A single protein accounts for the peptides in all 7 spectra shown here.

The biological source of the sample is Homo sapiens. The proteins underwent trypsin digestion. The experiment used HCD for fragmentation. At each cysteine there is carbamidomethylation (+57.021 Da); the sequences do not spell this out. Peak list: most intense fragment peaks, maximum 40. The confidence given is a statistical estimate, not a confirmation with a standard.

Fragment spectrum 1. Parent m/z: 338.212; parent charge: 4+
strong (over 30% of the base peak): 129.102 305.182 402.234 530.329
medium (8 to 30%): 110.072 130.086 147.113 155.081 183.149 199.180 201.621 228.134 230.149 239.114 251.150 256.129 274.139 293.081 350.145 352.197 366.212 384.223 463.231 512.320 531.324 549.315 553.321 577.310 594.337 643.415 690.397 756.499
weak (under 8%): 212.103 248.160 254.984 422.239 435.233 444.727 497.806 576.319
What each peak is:
110.07: H immonium
129.10: y1-H2O
130.09: y1-NH3
147.11: y1
155.08: int. PG
201.62: y4²⁺
228.13: int. VQ
230.15: y2-H2O
239.11: int. TH
248.16: y2
251.15: int. HL
256.13: int. PGT
305.18: y3
352.20: int. THL
384.22: y4-H2O
402.23: y4
497.81: y9²⁺
512.32: y5-H2O
530.33: y5
553.32: y10-NH3²⁺
577.31: b5-NH3
594.34: b5
643.42: y6
690.40: b6-NH3
756.50: y7
Interpretation: KVQTHLIKPGTK, confident, 99%

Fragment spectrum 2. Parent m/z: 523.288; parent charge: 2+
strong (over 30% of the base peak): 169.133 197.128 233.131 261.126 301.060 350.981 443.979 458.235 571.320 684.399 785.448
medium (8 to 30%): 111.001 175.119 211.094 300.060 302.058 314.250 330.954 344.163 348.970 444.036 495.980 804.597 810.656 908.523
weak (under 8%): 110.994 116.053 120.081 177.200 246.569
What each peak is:
175.12: y1
197.13: b2-CH4SO
233.13: a2
261.13: b2
344.16: b3-H2O
458.24: y4
571.32: y5
684.40: y6
785.45: y7
Interpretation: M(ox)LTLLPGER, confident, 99%

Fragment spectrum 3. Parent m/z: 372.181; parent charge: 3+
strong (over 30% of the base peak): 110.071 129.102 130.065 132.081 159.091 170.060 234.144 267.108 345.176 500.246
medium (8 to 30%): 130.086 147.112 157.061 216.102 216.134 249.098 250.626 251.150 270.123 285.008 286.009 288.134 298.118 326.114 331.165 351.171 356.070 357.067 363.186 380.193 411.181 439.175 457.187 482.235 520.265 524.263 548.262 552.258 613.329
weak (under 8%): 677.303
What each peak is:
110.07: H immonium
129.10: y1-H2O
130.09: y1-NH3
147.11: y1
159.09: W immonium
216.13: y2-H2O
234.14: y2
249.10: int. HE-H2O
250.63: y4²⁺
251.15: int. LH
267.11: int. HE
288.13: a2
298.12: b2-H2O
345.18: y3-H2O
363.19: y3
380.19: int. LHE
482.24: y4-H2O
500.25: y4
613.33: y5
Interpretation: WEWLHESK, confident, 99%

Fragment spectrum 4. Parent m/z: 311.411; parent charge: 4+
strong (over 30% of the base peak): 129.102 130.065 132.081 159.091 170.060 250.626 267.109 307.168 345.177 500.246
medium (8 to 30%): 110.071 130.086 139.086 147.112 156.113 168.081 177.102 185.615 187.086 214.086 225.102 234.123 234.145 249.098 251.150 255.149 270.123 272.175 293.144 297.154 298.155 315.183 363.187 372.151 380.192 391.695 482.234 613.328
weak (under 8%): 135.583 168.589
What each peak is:
110.07: H immonium
129.10: y1-H2O
130.09: y1-NH3
147.11: y1
159.09: W immonium
234.15: y2
250.63: y4²⁺
298.16: b2-NH3
307.17: y5²⁺
315.18: b2
345.18: y3-H2O
363.19: y3
380.19: int. LHE
391.70: y6-NH3²⁺
482.23: y4-H2O
500.25: y4
613.33: y5
Interpretation: KWEWLHESK, fairly confident, 95%

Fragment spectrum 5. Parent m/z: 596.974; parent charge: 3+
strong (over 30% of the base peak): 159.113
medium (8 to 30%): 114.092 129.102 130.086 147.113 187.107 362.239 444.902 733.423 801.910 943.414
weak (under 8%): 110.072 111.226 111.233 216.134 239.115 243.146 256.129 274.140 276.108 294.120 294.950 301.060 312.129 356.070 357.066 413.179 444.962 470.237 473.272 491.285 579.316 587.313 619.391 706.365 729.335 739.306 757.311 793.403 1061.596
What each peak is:
110.07: H immonium
129.10: y1-H2O
130.09: y1-NH3
147.11: y1
159.11: a2
187.11: b2
216.13: int. SK
239.12: int. HT
243.15: int. NK
256.13: b3-H2O
274.14: b3
294.12: int. SSH-H2O
312.13: int. SSH
362.24: y3
413.18: int. SSHT
473.27: y4-H2O
491.29: y4
587.31: y10-NH3²⁺
706.37: y12-NH3²⁺
733.42: y6
793.40: y14-NH3²⁺
801.91: y14²⁺
943.41: b9
1061.60: y9
Interpretation: SVSSHTESQINKESKK, confident, 99%

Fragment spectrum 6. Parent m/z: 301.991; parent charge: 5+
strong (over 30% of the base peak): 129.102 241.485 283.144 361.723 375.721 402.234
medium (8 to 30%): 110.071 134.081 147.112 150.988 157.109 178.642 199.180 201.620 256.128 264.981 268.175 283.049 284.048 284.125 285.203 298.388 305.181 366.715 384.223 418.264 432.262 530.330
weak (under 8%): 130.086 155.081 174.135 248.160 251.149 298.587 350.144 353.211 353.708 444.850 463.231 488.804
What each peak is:
110.07: H immonium
129.10: y1-H2O
130.09: y1-NH3
147.11: y1
201.62: y4²⁺
248.16: y2
256.13: int. PGT
268.18: b2-NH3
285.20: b2
298.39: prec-H2O⁵⁺
298.59: prec-NH3⁵⁺
305.18: y3
366.72: b6-H2O²⁺
375.72: b6²⁺
384.22: y4-H2O
402.23: y4
432.26: b7²⁺
488.80: b8²⁺
530.33: y5
Interpretation: RKVQTHLIKPGTK, confident, 99%

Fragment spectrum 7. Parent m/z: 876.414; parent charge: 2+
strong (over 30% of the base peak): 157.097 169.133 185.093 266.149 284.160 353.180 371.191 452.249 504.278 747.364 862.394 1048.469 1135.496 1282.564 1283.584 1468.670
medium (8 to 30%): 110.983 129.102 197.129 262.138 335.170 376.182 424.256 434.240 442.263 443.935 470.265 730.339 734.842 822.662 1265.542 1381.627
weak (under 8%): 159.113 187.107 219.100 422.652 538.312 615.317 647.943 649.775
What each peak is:
129.10: y1-H2O
157.10: a2
159.11: int. VS-CO
169.13: int. PV-CO
185.09: b2
187.11: int. VS
197.13: int. PV
262.14: y2
266.15: b3-H2O
284.16: b3
353.18: b4-H2O
371.19: b4
376.18: y3
442.26: a5
452.25: b5-H2O
470.27: b5
504.28: y4
615.32: y5-H2O
730.34: y6-NH3
734.84: y12²⁺
747.36: y6
862.39: y7
1048.47: y8
1135.50: y9
1265.54: y10-NH3
1282.56: y10
1381.63: y11
1468.67: y12
Interpretation: SPVSVFSWDNEKNDK, confident, 99%

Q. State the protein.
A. Aurora kinase A- and ninein-interacting protein (AUNIP, Q9H7T9).

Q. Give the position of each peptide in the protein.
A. RKVQTHLIKPGTK (23-35), KVQTHLIKPGTK (24-35), MLTLLPGER (36-44), SVSSHTESQINKESKK (83-98), KWEWLHESK (197-205), WEWLHESK (198-205), SPVSVFSWDNEKNDK (267-281).

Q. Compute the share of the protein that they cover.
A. Out of 357 residues, 62; that is 17%.